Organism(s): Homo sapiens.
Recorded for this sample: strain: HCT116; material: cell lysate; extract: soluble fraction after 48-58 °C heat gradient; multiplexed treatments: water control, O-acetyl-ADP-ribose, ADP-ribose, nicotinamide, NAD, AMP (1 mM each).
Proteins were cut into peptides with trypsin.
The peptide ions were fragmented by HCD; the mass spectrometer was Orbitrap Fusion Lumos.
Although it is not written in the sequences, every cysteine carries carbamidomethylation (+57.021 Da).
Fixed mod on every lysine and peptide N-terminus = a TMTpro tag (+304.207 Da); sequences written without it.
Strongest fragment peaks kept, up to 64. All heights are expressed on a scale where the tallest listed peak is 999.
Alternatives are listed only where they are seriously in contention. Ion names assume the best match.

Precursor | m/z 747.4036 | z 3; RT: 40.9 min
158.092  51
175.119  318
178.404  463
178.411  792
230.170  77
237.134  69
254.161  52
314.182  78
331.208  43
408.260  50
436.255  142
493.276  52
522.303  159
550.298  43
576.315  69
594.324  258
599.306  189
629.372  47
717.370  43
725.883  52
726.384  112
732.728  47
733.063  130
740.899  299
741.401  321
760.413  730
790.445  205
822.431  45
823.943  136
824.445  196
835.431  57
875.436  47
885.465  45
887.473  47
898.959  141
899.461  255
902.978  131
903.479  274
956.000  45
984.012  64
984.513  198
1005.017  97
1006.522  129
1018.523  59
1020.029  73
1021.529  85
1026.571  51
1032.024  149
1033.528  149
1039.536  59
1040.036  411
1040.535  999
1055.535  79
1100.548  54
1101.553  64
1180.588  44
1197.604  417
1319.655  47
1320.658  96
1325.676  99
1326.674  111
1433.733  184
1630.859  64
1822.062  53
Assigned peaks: 175.119 (y1), 331.208 (y3), 629.372 (y6), 760.413 (y7), 875.436 (y8), 1100.548 (y10), 1197.604 (y11), 599.306 (y11(2+)), 725.883 (y13(2+)), 823.943 (y15(2+)), 902.978 (y17(2+)), 436.255 (b1), 493.276 (b2), 594.324 (b3), 790.445 (b5), 522.303 (b7(2+)), 740.899 (b11(2+)), 898.959 (b14(2+)), 984.012 (b16(2+)), 158.092 (y1-NH3), 314.182 (y3-NH3), 1180.588 (y11-NH3), 1433.733 (y13-NH3), 717.370 (y13-NH3(2+)), 576.315 (b3-H2O), 1026.571 (b7-NH3), 408.260 (a1), 741.401 (parent-H2O(3+)), 254.161 (int PR), 824.445 (y15(2+) M+1), 899.461 (b14(2+) M+1), 903.479 (y17(2+) M+1), 1101.553 (y10 M+1)
Best match: MGTPVPRPPQDMGQIGVR
Conf.: 0.99
Competing matches: none in contention
Chemical formula: C90[13C]7H163N27[15N]2O27S2
Error: -0.0 ppm
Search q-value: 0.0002
From protein: Splicing factor 3B subunit 2 (SF3B2, Q13435)
Protein positions: 199-216